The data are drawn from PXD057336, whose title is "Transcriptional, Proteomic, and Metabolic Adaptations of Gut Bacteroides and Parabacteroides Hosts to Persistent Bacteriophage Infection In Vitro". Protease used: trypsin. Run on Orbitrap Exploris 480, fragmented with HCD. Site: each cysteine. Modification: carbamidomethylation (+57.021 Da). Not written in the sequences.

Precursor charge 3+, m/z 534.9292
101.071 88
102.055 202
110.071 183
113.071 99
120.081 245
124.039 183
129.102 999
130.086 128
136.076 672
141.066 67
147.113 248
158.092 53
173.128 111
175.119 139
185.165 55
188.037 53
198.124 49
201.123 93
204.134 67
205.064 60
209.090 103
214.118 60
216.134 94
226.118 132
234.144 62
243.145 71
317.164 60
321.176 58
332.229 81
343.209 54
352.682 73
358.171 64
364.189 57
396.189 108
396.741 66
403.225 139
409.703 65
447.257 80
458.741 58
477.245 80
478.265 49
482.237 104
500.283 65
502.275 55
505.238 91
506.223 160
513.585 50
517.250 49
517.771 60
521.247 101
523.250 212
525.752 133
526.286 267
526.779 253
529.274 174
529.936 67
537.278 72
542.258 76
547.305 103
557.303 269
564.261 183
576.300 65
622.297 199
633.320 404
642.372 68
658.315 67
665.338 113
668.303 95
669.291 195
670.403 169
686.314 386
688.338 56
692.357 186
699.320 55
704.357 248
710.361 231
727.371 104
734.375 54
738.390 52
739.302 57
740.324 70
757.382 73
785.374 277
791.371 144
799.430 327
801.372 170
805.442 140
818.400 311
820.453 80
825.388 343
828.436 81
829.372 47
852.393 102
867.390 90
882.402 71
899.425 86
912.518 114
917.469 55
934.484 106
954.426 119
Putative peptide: KGDTVYVNAGEDKGK + a sodium ion in place of a proton (+21.982 Da) (site open)
Certainty: 0.90
Observed mass: 1601.766 Da
Ion assignments:
imm E 102.055
y1-H2O 129.102
y1-NH3 130.086
imm Y 136.076
y1 147.113
y2 204.134
y6²⁺ 317.164
y3 332.229
y7²⁺ 352.682
internal TVY 364.189
y8²⁺ 409.703
y4 447.257
b5-H2O 505.238
b5-NH3 506.223
b5 523.250
y5 576.300
y6 633.320
a6 658.315
b6-H2O 668.303
b6-NH3 669.291
b6 686.314
y7 704.357
a7 757.382
b7 785.374
y8-NH3 801.372
y8 818.400
b8-NH3 882.402
b8 899.425
y9 917.469